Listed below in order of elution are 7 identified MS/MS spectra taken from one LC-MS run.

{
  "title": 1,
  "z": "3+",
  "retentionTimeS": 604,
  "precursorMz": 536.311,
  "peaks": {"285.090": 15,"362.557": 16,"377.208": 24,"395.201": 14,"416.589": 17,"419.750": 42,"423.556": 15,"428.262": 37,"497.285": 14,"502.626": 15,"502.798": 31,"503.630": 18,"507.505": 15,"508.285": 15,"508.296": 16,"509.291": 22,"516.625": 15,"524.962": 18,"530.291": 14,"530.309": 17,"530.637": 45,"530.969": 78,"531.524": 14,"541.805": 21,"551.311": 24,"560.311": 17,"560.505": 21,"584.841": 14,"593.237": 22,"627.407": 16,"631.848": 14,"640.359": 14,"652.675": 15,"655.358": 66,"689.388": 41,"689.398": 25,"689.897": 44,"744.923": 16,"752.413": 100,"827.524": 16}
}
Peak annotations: y3 +GYR = 395.20, y4 +L = 508.29, y5 +F = 655.36, y6 +P = 752.41, y11++ = 689.39, y12+++ +K = 502.63, b7++ = 428.26, y12-NH3++ = 744.92, b7-NH3++ = 419.75, b9-NH3++ = 541.81, prec-H2O+++ = 530.31, prec-NH3+++ = 530.64, prec-NH3+++ M+1 = 530.97
ID: TKVRKNQPFLGYR (prob. 90%)
Molecular formula: C73H119N23O18; From protein: Long-chain fatty acid transport protein 5 (Slc27a5, Q4LDG0)

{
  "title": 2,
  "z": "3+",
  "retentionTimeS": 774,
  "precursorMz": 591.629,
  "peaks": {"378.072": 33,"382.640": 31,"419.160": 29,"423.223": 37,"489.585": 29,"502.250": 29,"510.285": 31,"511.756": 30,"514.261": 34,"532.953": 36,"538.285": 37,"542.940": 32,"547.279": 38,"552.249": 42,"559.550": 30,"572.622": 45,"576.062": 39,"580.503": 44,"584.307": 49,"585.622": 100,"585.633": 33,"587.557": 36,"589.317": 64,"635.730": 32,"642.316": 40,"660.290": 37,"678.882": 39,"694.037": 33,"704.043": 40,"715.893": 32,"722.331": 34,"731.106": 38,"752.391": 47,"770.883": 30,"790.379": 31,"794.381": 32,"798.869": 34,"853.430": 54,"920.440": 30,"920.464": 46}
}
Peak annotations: y5 = 589.32, y6 +Y = 752.39, y7 +T = 853.43, y15+++ = 572.62, b9 = 920.44, b12++ +TYV = 642.32, b14++ +EK = 770.88, b10-H2O++ = 502.25, prec-H2O+++ = 585.62, int(ESAM) = 419.16
ID: GTSKESAMKTYVEKVD (prob. 90%)
Molecular formula: C75H125N19O28S; From protein: Acyl-CoA-binding protein (Dbi, P31786)

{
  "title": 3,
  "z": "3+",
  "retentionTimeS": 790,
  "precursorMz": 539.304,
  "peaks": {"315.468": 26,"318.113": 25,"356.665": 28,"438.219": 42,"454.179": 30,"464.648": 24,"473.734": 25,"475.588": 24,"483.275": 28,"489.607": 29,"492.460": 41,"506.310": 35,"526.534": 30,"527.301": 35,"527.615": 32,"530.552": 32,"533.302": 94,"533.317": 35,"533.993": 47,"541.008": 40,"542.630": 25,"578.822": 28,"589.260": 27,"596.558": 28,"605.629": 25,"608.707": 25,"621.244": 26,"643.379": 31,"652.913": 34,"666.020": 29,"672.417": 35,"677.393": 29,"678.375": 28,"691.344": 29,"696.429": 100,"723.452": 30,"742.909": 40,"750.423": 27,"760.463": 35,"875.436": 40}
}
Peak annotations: y6 = 691.34, y8 +PS = 875.44, y8++ = 438.22, y9++ +A = 473.73, b13++ = 678.38, b7-H2O = 723.45, prec-H2O+++ = 533.30, int(MDA) = 318.11
ID: QTAKKLAPSLMDAKN (prob. 90%)
Molecular formula: C69H122N20O22S; From protein: Glycine N-acyltransferase-like protein Keg1 (Keg1, Q9DCY0)

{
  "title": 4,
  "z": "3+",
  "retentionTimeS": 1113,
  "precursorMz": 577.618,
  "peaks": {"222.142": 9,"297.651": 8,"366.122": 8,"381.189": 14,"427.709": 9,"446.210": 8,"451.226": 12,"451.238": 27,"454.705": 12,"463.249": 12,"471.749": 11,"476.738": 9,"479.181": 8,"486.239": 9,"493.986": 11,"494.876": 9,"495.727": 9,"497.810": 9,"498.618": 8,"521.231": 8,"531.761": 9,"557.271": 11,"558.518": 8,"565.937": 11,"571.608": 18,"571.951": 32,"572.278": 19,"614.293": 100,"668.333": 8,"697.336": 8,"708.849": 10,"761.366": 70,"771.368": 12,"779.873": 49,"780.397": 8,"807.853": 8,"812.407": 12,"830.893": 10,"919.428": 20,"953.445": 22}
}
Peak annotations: y3 +EFR = 451.23, y4 +Y = 614.29, y5 +F = 761.37, y5++ = 381.19, y7 +GT = 919.43, y13++ = 779.87, b8 = 812.41, y13-NH3++ = 771.37, b6-NH3++ = 297.65, b10-NH3 = 953.45, b10-H2O++ = 476.74, prec-H2O+++ = 571.61, int(RQSN) = 486.24
ID: ATGPRQSNGTFYEFR (prob. 90%)
Molecular formula: C76H111N23O24; From protein: Protein NipSnap homolog 3B (Nipsnap3b, Q9CQE1)

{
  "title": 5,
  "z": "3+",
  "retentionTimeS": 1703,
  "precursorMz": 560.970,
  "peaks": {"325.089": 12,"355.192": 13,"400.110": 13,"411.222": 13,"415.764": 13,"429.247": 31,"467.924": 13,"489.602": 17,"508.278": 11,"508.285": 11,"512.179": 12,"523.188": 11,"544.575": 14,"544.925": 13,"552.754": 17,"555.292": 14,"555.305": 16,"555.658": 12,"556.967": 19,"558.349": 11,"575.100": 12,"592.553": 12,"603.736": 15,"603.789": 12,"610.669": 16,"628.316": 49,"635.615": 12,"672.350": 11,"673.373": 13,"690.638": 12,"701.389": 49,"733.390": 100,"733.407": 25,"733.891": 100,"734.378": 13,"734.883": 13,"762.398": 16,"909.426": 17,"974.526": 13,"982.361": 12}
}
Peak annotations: y6 = 762.40, y7 +M(ox) = 909.43, y10++ +FAK = 628.32, y12++ +PI = 733.39, y12-CH4SO++ = 701.39, prec-NH3+++ = 555.29, int(PIFA) = 429.25, y12++ M+1 = 733.89
ID: SKPIFAKM(ox)AFWNPK (prob. 90%)
Molecular formula: C81H121N19O18S; From protein: Glutathione S-transferase Mu 2 (Gstm2, P15626)

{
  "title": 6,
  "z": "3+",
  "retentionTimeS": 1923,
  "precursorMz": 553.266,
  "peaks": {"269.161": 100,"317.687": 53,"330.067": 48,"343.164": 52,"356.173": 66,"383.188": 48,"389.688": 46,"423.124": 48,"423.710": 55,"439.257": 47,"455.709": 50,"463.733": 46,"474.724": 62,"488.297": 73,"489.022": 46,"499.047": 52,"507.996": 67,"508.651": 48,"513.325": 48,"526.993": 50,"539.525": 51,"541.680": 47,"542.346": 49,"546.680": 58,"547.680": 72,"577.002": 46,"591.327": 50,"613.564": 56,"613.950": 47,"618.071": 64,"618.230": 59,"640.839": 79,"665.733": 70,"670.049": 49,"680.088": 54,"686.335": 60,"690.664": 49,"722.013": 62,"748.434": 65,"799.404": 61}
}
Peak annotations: y2 +HL = 269.16, y6 = 686.34, y7 +L = 799.40, b3 +AFH = 356.17, b5 +DM(ox) = 618.23
ID: AFHDM(ox)IQLMNTAHL (prob. 90%)
Molecular formula: C72H112N20O21S2; From protein: Peroxisomal carnitine O-octanoyltransferase (Crot, Q9DC50)

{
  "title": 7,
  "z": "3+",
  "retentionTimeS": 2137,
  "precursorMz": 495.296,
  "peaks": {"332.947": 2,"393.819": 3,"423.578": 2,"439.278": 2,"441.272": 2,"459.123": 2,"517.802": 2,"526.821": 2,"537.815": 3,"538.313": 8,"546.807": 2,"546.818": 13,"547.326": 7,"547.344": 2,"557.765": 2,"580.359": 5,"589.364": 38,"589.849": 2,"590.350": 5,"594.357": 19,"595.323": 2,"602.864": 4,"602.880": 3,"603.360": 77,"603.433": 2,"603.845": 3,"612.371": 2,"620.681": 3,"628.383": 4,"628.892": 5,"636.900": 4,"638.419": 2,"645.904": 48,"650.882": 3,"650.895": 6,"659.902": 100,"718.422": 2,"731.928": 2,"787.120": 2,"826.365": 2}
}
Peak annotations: y6 = 603.36, y11++ = 628.38, b7++ = 441.27, b10++ +PGG = 546.82, b12++ +LL = 659.90, b5-NH3 = 595.32, b10-H2O++ = 537.82, b10-NH3++ = 538.31, b11-H2O++ = 594.36, b12-H2O++ = 650.90
ID: EVQRVLRPGGLLF (prob. 90%)
Molecular formula: C68H114N20O17; From protein: Thiol S-methyltransferase TMT1B (Tmt1b, Q9DD20)

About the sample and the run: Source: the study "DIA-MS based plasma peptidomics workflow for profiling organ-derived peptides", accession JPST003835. The sample was taken from Mus musculus. Experimental condition: material: liver; extract: endogenous peptide extract. No digest: the peptides were measured without adding a protease. Mass spectrometer used: timsTOF HT.